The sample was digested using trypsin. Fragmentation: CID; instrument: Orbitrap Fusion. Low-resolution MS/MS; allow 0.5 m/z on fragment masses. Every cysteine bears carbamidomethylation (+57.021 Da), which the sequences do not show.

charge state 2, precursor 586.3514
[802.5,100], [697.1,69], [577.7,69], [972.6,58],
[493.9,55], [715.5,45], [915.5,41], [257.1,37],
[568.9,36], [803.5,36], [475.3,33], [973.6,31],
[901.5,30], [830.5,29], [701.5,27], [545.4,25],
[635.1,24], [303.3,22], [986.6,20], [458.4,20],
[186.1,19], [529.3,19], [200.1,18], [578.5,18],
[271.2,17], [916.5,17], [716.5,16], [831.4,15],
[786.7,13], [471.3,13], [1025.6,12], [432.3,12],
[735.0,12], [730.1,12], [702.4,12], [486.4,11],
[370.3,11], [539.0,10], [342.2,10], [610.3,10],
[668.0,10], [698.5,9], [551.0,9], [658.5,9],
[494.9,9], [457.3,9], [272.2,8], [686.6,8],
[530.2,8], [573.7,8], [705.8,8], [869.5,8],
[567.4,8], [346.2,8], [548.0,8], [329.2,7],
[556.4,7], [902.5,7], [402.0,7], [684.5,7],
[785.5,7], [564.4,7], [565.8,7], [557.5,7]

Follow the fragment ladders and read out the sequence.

Since the precursor at m/z 586.3514 has charge 2+, its neutral mass is 1170.688 Da.

Take water plus a proton (19.018) as the start and read the y series from the C-terminus:
y2 303.3: +284.3 = possibly F + H, or H + M(+15.99), or K/Q + R
y3 432.3: +129.0 = E
y4 545.4: +113.1 = L/I
y5 658.5: +113.1 = L/I
y6 715.5: +57.0 = G
y7 802.5: +87.0 = S
y8 915.5: +113.0 = L/I
y9 986.6: +71.1 = A
Taking the last y ion from MH+ leaves 185.1 = possibly A + N, or G + K/Q

The b series is read from the N-terminus and starts from a proton (1.007):
b2 186.1: +185.1 = possibly A + N, or G + K/Q
b3 257.1: +71.0 = A
b4 370.3: +113.2 = L/I
b5 457.3: +87.0 = S
b? 869.5: +412.2 = unidentified residues
b? 1025.6: +156.1 = R
From the last b ion to the whole peptide (MH+, less water): 128.1 = K/Q

That gives <185.1>ALSGLLER(K/Q); these steps do not settle the rest. L stands for leucine or isoleucine, which have the same mass.

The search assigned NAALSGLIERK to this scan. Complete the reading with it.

185.1 = NA (calculated 185.080)
Its calculated mass is 1170.672 Da, and the precursor gives 1170.688.

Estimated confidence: high
Annotation:
303.3,y2
432.3,y3
545.4,y4
658.5,y5
715.5,y6
802.5,y7
402.0,y7++
915.5,y8
458.4,y8++
986.6,y9
493.9,y9++
529.3,y10++
186.1,b2
257.1,b3
370.3,b4
457.3,b5
869.5,b9
1025.6,b10
698.5,y6-NH3
785.5,y7-NH3
610.3,b7-NH3
342.2,a4
577.7,precursor-H2O++
716.5,y6 M+1
803.5,y7 M+1
916.5,y8 M+1